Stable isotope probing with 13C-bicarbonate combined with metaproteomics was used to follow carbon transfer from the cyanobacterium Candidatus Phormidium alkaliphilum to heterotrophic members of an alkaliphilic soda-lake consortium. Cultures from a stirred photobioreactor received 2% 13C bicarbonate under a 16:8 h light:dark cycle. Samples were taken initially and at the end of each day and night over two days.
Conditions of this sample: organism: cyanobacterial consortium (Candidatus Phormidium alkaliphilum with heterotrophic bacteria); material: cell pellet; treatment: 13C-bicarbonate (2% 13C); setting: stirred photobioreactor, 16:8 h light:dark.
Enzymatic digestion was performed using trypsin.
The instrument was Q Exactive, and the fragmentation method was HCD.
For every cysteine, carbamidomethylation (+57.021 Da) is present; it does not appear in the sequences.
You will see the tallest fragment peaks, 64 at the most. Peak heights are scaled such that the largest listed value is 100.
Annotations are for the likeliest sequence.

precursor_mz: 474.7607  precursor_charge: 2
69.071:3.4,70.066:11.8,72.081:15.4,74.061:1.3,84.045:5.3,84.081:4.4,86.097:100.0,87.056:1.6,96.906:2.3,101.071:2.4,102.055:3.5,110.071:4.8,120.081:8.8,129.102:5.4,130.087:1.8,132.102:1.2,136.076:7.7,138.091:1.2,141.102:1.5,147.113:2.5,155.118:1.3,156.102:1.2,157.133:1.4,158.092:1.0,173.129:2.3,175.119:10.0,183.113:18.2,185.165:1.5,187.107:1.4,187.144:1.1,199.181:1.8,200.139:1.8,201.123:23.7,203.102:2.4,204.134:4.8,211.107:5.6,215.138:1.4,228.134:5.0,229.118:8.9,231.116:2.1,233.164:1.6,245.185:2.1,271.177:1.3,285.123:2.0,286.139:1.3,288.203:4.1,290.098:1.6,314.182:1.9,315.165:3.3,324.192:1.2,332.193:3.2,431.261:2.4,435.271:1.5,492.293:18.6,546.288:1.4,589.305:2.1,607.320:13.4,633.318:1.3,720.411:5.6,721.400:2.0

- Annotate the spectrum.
  y1+ at 175.119, y2+ at 288.203, y3+ at 435.271, y4+ at 492.293, y5+ at 607.320, b2+ at 229.118, y1-NH3+ at 158.092, y2-NH3+ at 271.177, y5-H2O+ at 589.305, b2-H2O+ at 211.107, b3-H2O+ at 324.192, a1+ at 102.055, a2+ at 201.123, internal LDG at 286.139, Imm-V at 72.081, Imm-E-H2O at 84.045, Imm-L/I at 86.097, Imm-F at 120.081

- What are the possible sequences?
  EVLDGFLR
ID confidence: very strong

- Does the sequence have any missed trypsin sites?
  There are none.

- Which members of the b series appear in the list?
  b2.

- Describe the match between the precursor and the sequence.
  The error is -0.8 ppm, given a calculated m/z of 474.7611.